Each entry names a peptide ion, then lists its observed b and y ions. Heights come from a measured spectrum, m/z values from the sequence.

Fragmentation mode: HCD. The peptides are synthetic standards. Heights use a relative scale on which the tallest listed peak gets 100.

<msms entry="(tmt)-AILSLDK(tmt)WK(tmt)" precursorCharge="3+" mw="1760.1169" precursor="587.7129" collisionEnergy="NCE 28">
<x>301.2073 376.2757 414.2914 460.3101 517.8236 527.3754 562.3550 574.3656 600.3918 614.4075 617.8817 674.4236 693.4315 730.9657 842.5185</x>
<I>7 7 6 100 5 4 5 3 10 2 9 10 4 9 21</I>
<annotation>"b1" "y1" "b2" "y3^2" "y4^2" "b3" "y2" "y5^2" "b7^2" "b4" "y6^2" "y7^2" "b8^2" "y8^2" "b6"</annotation>
</msms>

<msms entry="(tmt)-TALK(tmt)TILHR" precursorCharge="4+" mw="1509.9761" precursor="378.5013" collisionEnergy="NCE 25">
<x>156.5926 175.1190 213.1346 269.6766 312.1779 320.2005 331.2179 402.2550 425.2619 436.8021 487.3260 498.8294 515.3391 538.3460 543.8680 600.4100 639.3937</x>
<I>4 22 10 3 32 7 2 49 85 100 93 22 11 15 27 4 14</I>
<annotation>"y2^2" "y1" "y3^2" "y4^2" "y2" "y5^2" "b1" "b2" "y3" "b4^2" "b5^2" "y6^2" "b3" "y4" "b6^2" "b7^2" "y5"</annotation>
</msms>

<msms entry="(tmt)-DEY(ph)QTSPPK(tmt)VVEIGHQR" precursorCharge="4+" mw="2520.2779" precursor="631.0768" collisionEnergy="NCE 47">
<x>175.1190 220.6219 249.1326 303.1775 345.1971 440.2365 474.2397 496.9665 497.2579 610.3420 647.8933 696.4197 717.2694 739.3846 740.3765 744.9460 788.4620 838.4530 845.3280 937.5214 1294.7793 1391.8320</x>
<I>41 3 2 7 57 5 100 2 19 22 7 36 48 18 6 18 3 12 19 7 2 3</I>
<annotation>"y1" "y3^2" "y4^2" "y2" "b1" "y3" "b2" "y11^3" "y4" "y5" "y9^2" "y10^2" "b3" "y6" "b15^3" "y11^2" "y12^2" "y7" "b4" "y8" "y9" "y10"</annotation>
</msms>

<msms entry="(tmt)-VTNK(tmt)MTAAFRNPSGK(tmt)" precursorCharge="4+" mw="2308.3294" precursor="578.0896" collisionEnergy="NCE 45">
<x>309.1946 329.2386 376.2757 430.2863 433.2972 451.2972 516.8174 520.3292 526.9778 544.3292 567.3413 597.3431 602.8599 617.3820 638.3784 639.3618 645.3609 661.0400 704.8821 711.9126 731.4249 789.9631 991.0563 1176.6687 1277.7163 1408.7568</x>
<I>10 41 54 15 52 34 24 52 6 16 43 3 49 100 46 15 3 8 10 10 23 2 11 2 5 5</I>
<annotation>"y4^2" "b1" "y1" "b2" "y2" "b4^2" "b5^2" "y3" "b10^3" "b3" "b6^2" "b12^3" "b7^2" "y4" "b8^2" "y10^2" "b14^3" "y14^3" "y11^2" "b9^2" "y5" "b10^2" "y14^2" "y9" "y10" "y11"</annotation>
</msms>

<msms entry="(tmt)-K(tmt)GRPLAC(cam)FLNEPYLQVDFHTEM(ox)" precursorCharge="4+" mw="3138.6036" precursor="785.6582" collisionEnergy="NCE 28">
<x>166.0532 396.1435 501.3074 511.7160 533.2025 539.3217 568.2581 582.3359 614.6869 669.0413 680.2708 694.9155 698.3161 706.7360 749.4222 751.4575 795.2978 808.4790 820.7873 873.0002 894.3662 921.5267 1003.0583 1022.4247 1059.6003 1135.5088 1298.5721 1395.6249</x>
<I>10 2 7 3 6 28 5 67 38 27 9 9 21 10 13 15 23 28 3 100 23 3 50 20 13 12 5 7</I>
<annotation>"y1" "y3" "b9^3" "y8^2" "y4" "b10^3" "y9^2" "b11^3" "b12^3" "b13^3" "y5" "b8^2" "y11^2" "b14^3" "b15^3" "b9^2" "y6" "b10^2" "b17^3" "b11^2" "y7" "b12^2" "b13^2" "y8" "b14^2" "y9" "y10" "y11"</annotation>
</msms>

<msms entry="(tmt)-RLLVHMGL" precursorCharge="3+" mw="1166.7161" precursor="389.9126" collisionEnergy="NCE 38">
<x>132.1019 189.1234 193.6393 250.1813 306.7234 320.1638 356.2576 386.2713 424.7870 457.2228 490.3073 499.3554 518.8180 612.4395 711.5079 848.5668</x>
<I>28 26 10 10 46 1 59 14 100 2 2 7 3 38 61 2</I>
<annotation>"y1" "y2" "b1^2" "b2^2" "b3^2" "y3" "b4^2" "b1" "b5^2" "y4" "b6^2" "b2" "b7^2" "b3" "b4" "b5"</annotation>
</msms>

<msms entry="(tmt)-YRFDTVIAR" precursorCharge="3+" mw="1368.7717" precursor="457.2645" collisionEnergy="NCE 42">
<x>175.1190 246.1561 275.1710 359.2401 393.2336 406.2186 456.7425 458.3085 506.2767 559.3562 598.3373 674.3832 821.4516 912.4777</x>
<I>96 31 24 48 26 100 32 30 17 50 7 13 14 7</I>
<annotation>"y1" "y2" "b2^2" "y3" "b1" "b4^2" "b5^2" "y4" "b6^2" "y5" "b8^2" "y6" "y7" "b5"</annotation>
</msms>

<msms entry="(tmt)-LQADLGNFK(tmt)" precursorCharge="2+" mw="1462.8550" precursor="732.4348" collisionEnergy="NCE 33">
<x>343.2543 376.2757 471.3128 523.3442 542.3500 637.3871 657.3769 694.4086 770.4610 807.4926 827.4824 922.5195 941.5254 993.5566 1088.5938 1121.6152</x>
<I>69 60 48 24 20 13 100 41 22 67 11 25 14 25 11 33</I>
<annotation>"b1" "y1" "b2" "y2" "b3" "y3" "b4" "y4" "b5" "y5" "b6" "y6" "b7" "y7" "b8" "y8"</annotation>
</msms>

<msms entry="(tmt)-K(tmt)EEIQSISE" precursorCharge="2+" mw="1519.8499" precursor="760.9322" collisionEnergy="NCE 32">
<x>148.0604 235.0925 348.1765 479.8023 543.8316 587.3476 643.8896 687.4056 716.4707 845.5133 958.5974 1086.6559 1173.6880</x>
<I>4 19 1 17 69 100 24 15 2 5 4 5 4</I>
<annotation>"y1" "y2" "y3" "b4^2" "b5^2" "b6^2" "b7^2" "b8^2" "b2" "b3" "b4" "b5" "b6"</annotation>
</msms>